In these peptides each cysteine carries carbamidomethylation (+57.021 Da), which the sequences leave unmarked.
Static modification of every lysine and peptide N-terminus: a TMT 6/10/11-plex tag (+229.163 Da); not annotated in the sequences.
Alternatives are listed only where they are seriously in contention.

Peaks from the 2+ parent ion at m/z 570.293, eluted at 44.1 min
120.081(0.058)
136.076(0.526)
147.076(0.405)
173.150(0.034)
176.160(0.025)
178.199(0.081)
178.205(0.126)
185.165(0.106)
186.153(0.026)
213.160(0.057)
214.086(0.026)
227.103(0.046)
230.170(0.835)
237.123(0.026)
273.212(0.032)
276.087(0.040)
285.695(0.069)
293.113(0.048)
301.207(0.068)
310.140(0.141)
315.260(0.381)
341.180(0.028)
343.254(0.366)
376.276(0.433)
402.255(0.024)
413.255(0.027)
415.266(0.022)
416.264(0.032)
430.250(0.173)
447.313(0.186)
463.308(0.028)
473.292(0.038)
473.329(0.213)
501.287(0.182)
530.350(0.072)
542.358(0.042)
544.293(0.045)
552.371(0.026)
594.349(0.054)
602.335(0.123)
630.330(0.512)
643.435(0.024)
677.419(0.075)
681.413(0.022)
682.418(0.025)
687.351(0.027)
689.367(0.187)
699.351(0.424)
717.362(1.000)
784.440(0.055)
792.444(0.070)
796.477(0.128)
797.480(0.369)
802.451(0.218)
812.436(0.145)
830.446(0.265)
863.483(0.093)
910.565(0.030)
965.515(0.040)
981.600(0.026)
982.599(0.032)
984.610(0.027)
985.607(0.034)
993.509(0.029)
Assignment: AEAESLYQ 99%
Modified residues: only the fixed ones; Chemical formula: C47[13C]4H79N10[15N]O18; Theoretical neutral mass: 1138.5709 Da; Species: Homo sapiens
Fragment matches:
  136.076 imm. Y
  147.076 y1
  230.170 cleaved tag
  273.212 a1
  293.113 y2-NH3
  301.207 b1
  310.140 y2
  402.255 a2
  430.250 b2
  473.292 a3
  501.287 b3
  602.335 a4
  630.330 b4
  689.367 a5
  699.351 b5-H2O
  717.362 b5
  802.451 a6
  812.436 b6-H2O
  830.446 b6
  965.515 a7
  993.509 b7

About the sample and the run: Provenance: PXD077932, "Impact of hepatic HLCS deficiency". Sampled organism(s): Mus musculus. Protease for the digest: trypsin. How were the spectra acquired? On Orbitrap Fusion Lumos, using HCD.